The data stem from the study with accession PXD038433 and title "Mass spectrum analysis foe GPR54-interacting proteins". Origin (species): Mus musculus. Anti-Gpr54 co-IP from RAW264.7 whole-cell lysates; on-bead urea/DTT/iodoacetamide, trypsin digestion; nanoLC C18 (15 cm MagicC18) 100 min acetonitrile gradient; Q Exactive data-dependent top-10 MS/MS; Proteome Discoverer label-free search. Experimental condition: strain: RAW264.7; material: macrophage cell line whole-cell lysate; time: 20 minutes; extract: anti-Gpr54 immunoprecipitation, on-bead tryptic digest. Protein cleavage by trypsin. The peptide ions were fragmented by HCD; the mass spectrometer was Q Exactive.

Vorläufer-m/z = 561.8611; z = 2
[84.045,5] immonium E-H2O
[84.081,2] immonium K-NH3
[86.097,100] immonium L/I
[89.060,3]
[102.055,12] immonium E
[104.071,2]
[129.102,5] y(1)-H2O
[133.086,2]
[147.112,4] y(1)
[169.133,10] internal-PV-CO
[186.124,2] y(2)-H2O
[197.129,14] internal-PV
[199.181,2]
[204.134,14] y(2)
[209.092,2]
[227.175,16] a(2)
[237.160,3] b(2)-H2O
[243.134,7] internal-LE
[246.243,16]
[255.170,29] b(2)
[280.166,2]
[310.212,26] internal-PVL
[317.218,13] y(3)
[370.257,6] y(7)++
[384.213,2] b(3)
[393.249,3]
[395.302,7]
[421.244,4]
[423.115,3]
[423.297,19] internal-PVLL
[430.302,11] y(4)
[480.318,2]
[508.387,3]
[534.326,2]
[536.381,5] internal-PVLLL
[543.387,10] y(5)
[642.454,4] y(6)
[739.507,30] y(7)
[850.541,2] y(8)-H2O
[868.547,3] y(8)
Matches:
  (fo)-LLEPVLLLGK (likely, 80%)